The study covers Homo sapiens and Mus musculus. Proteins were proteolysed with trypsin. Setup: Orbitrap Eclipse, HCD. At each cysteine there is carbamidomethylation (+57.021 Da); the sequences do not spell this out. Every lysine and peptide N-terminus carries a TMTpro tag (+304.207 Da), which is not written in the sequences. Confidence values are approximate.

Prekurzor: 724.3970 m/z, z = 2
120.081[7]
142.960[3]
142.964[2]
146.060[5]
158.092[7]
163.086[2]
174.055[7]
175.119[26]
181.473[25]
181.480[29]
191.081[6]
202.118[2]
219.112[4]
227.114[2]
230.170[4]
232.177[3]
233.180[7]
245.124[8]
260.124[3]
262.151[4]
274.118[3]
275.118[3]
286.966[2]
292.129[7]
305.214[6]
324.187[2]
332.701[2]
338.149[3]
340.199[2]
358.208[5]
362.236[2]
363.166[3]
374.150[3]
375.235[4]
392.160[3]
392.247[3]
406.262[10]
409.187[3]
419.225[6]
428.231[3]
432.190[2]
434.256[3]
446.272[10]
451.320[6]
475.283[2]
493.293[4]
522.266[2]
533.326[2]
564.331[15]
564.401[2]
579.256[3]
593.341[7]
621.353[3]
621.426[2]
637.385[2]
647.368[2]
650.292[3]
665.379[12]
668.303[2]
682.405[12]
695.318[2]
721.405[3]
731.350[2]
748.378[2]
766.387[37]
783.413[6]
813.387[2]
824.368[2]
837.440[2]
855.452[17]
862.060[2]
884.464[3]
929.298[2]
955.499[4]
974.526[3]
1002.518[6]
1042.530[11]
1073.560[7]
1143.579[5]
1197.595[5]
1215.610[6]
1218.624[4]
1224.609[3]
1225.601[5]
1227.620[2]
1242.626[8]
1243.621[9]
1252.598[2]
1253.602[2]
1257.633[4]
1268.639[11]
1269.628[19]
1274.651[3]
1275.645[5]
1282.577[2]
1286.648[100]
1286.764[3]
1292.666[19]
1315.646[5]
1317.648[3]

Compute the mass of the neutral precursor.
1446.779 Da, obtained as 2 × (m/z − 1.00728).

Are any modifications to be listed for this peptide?
Affirmative: oxidation to kynurenine on W5.

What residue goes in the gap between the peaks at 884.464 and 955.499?
The gap amounts to 71.035; the matching residue is alanine (A) at residue mass 71.037.

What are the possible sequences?
TSATW[Trp->Kynurenin]FALSR (prob. 90%)

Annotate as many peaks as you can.
y1 (175.119); y2 (262.151); y3 (375.235); y4 (446.272); y5 (593.341); y6 (783.413); y7 (884.464); y8 (955.499); y9 (1042.530); b1 (406.262); b2 (493.293); b3 (564.331); b4 (665.379); b5 (855.452); b6 (1002.518); b7 (1073.560); y1-NH3 (158.092); y2-NH3 (245.124); y3-NH3 (358.208); y6-NH3 (766.387); b2-H2O (475.283); b4-H2O (647.368); b5-H2O (837.440); a4 (637.385); a6 (974.526); int. SAT (260.124); int. ATW[Trp->Kynurenin] (363.166); int. W[Trp->Kynurenin]FA (409.187); int. FALS (419.225); int. W[Trp->Kynurenin]FAL (522.266); immonium F (120.081); tag ion (305.214)